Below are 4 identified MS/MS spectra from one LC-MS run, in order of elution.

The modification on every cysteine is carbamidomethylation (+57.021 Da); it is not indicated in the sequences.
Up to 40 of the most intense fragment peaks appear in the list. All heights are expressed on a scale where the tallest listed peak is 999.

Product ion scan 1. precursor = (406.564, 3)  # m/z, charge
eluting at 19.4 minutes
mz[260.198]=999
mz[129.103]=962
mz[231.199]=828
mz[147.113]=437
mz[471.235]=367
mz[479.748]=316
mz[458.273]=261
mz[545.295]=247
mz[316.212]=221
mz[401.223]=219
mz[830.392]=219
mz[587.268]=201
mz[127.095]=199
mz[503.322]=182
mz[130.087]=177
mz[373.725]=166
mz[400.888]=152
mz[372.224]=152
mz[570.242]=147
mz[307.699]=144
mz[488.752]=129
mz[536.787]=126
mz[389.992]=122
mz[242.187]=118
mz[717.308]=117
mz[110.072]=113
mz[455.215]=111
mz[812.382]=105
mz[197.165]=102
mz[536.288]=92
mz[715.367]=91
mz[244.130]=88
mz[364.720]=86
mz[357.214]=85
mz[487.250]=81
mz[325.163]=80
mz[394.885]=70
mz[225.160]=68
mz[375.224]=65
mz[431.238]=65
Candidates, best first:
#1 KLDDDKKDIK, probability 99%
PTMs: none | Calculated mass: 1216.6663 Da | Explained intensity: 74% | Source protein: Transcription factor 4 (TCF4, P15884) | Stretches of unproven order: none
Annotated peaks: {"129.10": "y1-H2O", "130.09": "y1-NH3", "147.11": "y1", "225.16": "b2-NH3", "242.19": "b2", "244.13": "internal DK", "260.20": "y2", "307.70": "y5-NH3^2", "316.21": "y5^2", "357.21": "b3", "364.72": "y6-H2O^2", "372.22": "internal DKK", "373.73": "y6^2", "375.22": "y3", "400.89": "precursor-NH3^3", "401.22": "precursor-NH3^3 iso1", "431.24": "y7^2", "455.22": "b4-NH3", "471.24": "b8-NH3^2", "479.75": "b8^2", "487.25": "internal DDKK", "488.75": "y8^2", "503.32": "y4", "536.29": "b9^2", "536.79": "y9-NH3^2", "545.30": "y9^2", "570.24": "b5-NH3", "587.27": "b5", "715.37": "b6"}

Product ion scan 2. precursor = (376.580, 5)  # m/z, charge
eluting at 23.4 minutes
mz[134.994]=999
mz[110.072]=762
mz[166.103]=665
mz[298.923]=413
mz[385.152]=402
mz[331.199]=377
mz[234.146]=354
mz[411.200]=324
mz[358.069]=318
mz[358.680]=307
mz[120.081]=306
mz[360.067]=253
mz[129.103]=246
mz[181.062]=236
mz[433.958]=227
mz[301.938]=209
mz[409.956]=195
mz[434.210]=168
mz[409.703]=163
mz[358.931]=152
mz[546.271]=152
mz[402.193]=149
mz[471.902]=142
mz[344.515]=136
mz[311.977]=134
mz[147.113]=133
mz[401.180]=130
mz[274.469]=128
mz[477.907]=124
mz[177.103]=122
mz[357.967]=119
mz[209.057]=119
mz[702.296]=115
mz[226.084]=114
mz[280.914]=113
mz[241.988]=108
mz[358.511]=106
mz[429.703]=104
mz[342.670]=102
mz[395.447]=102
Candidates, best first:
#1 ENGFDREPLHSEHPSK, probability 90%
PTMs: none | Calculated mass: 1877.8656 Da | Explained intensity: 43% | Source protein: Protein CBFA2T1 (RUNX1T1, Q06455) | Stretches of unproven order: E1-F4, D5-E7, P8-L9, S11-H13
Annotated peaks: {"110.07": "immonium H", "120.08": "immonium F", "129.10": "y1-H2O", "147.11": "y1", "166.10": "y3^2", "226.08": "b2-H2O", "234.15": "y2", "274.47": "y7^3", "331.20": "y3", "342.67": "y6^2", "344.52": "y9^3", "401.18": "internal DRE", "402.19": "y7-H2O^2", "411.20": "y7^2", "477.91": "y12^3"}

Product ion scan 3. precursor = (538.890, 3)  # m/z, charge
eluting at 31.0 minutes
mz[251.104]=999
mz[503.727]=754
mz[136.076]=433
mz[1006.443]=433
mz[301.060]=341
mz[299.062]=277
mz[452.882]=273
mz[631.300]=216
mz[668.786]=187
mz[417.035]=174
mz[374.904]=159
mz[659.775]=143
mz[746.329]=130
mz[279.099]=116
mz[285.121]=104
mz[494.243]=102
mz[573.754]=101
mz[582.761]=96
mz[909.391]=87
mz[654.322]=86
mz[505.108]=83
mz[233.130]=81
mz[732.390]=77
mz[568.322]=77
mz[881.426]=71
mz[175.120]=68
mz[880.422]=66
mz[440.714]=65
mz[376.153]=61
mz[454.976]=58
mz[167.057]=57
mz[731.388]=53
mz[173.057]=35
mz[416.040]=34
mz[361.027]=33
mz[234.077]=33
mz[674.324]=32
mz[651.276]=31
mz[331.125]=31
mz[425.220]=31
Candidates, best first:
#1 N[Deamidated]YGDGTPYDHMTSR, probability 99%
PTMs: deamidation on N1 | Calculated mass: 1613.6416 Da | Explained intensity: 63% | Source protein: Transcription factor 4 (TCF4, P15884) | Stretches of unproven order: N1-Y2, G3-D4, G5-T6, M11-S13
Annotated peaks: {"136.08": "immonium Y", "173.06": "internal GD", "175.12": "y1", "251.10": "a2", "279.10": "b2", "331.13": "internal GDGT", "376.15": "internal PYD", "494.24": "y4", "503.73": "y8^2", "573.75": "y10-H2O^2", "582.76": "y10^2", "631.30": "y5", "659.78": "y12-H2O^2", "668.79": "y12^2", "746.33": "y6", "909.39": "y7", "1006.44": "y8"}

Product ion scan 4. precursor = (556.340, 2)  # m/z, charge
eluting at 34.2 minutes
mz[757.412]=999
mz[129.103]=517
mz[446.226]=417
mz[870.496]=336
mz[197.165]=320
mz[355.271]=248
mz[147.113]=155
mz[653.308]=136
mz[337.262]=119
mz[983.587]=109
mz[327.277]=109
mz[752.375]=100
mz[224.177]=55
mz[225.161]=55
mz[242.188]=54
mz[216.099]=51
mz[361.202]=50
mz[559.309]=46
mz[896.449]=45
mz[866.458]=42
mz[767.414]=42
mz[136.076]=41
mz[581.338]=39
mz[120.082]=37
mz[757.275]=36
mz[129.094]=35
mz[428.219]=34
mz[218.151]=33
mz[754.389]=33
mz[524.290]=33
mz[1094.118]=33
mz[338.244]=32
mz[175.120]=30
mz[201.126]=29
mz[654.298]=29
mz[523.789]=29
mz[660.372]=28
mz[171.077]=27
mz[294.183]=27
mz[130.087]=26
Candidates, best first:
#1 KIIPTLPSDK, probability 99%
PTMs: none | Calculated mass: 1110.6649 Da | Explained intensity: 72% | Stretches of unproven order: P4-T5, P7-D9
Annotated peaks: {"129.10": "y1-H2O", "130.09": "y1-NH3", "147.11": "y1", "224.18": "b2-H2O", "225.16": "b2-NH3", "242.19": "b2", "327.28": "a3", "337.26": "b3-H2O", "338.24": "b3-NH3", "355.27": "b3", "428.22": "y4-H2O", "446.23": "y4", "559.31": "y5", "757.41": "y7", "870.50": "y8", "983.59": "y9"}

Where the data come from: In terms of species, the sample is from Homo sapiens. The sample was digested using trypsin. Fragmentation was carried out by HCD.